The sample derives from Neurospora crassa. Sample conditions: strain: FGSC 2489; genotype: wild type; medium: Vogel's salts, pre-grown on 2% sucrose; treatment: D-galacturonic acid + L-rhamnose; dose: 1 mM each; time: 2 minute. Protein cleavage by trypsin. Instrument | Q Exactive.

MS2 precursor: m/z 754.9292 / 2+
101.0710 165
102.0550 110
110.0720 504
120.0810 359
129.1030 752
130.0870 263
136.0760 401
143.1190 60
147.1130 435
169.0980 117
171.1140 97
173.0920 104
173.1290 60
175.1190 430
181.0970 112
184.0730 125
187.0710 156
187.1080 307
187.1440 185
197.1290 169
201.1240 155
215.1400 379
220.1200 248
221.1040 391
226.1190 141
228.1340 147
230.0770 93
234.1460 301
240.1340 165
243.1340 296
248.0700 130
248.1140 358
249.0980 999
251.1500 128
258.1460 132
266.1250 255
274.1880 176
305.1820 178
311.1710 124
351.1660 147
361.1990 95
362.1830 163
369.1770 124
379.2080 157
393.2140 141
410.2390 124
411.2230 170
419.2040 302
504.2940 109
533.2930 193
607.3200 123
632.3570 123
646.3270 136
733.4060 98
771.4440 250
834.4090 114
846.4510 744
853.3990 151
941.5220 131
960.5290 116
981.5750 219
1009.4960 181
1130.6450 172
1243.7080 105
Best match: QHLGINLTVIDASK (confidence 99%)
Mods: none
Theoretical neutral mass: 1507.8358 Da
Precursor mass error: +5.3 ppm
Explained intensity: 42%
Bonds covered: 9 of 13
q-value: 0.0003
Species: Neurospora crassa
Precursor neutral mass: 1507.844 Da
Peaks accounted for: 101.0710 -> a1; 110.0720 -> imm. H; 129.1030 -> y1-H2O; 130.0870 -> y1-NH3; 147.1130 -> y1; 234.1460 -> y2; 248.1140 -> b2-H2O; 249.0980 -> b2-NH3; 266.1250 -> b2; 305.1820 -> y3; 361.1990 -> b3-H2O; 362.1830 -> b3-NH3; 379.2080 -> b3; 419.2040 -> b4-NH3; 533.2930 -> y5; 632.3570 -> y6; 646.3270 -> b6-NH3; 733.4060 -> y7; 960.5290 -> y9; 1130.6450 -> y11; 1243.7080 -> y12